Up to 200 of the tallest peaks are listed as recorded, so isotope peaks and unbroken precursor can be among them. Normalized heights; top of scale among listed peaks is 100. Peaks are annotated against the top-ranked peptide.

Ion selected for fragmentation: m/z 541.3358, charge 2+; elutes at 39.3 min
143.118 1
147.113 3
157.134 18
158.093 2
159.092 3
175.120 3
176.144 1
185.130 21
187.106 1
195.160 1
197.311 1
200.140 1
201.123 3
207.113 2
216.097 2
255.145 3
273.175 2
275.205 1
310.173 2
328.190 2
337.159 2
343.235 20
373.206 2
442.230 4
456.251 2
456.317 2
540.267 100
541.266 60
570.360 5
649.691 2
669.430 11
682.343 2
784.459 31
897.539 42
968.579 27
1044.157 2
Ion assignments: 897.539 (y8); 784.459 (y7); 968.579 (y9); 185.130 (b2); 343.235 (y3); 157.134 (a2); 669.430 (y6); 570.360 (y5); 442.230 (internal LDVN); 147.113 (y1); 328.190 (internal LDV); 456.317 (y4)
Best hit: IALDVNLPVK
Posterior probability: 99%
Modified residues: none | Mass error: +2.5 ppm | Explained intensity: 48% | Backbone bonds with an ion: 8 of 9 | Precursor neutral mass: 1080.657 Da | Stretches of unproven order: P8-V9

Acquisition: In terms of species, the sample is from Arabidopsis thaliana. GSrhino tag affinity purification on IgG magnetic beads from total protein extracts (some with DSP cross-linking or digitonin, or TAP), on-bead or in-solution Trypsin/Lys-C digestion, label-free LC-MS/MS on LTQ Orbitrap Velos or Q Exactive. The protease here was trypsin.